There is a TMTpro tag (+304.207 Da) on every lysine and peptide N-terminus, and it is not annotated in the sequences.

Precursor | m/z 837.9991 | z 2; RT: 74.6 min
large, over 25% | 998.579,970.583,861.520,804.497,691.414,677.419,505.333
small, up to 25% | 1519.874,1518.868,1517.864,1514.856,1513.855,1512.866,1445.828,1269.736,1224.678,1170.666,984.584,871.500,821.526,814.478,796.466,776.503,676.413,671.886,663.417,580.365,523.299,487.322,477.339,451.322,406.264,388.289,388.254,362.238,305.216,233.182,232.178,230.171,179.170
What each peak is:
y1 +K 451.322
y2 +E 580.365
y3 +P 677.419
y4 +H 814.478
y5 +G 871.500
y6 +L 984.584
y7 +W 1170.666
y8 +V 1269.736
b1 +T 406.264
b2 +V 505.333
b3 +W 691.414
b4 +L 804.497
b5 +G 861.520
b6 +H 998.579
b8 +PE 1224.678
y4-18 796.466
b2-18 487.322
a2 477.339
a3 663.417
a4 776.503
a6 970.583
tag ion 305.216
Interpretation: TVWLGHPEK (0.99)
Modified residues: only the fixed ones; Monoisotopic mass: 1673.9750 Da; Precursor error: +5.1 ppm; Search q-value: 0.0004; Source protein: Probable phospholipid-transporting ATPase IIA (Atp9a, O70228); Protein positions: 40-48; Organism: Mus musculus

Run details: Organism of origin: Mus musculus. Sample conditions: run type: fraction series; material: cerebellum; fraction: 20. Protease used: trypsin. For these measurements the instrument was Orbitrap Exploris 480 and fragmentation was done by HCD.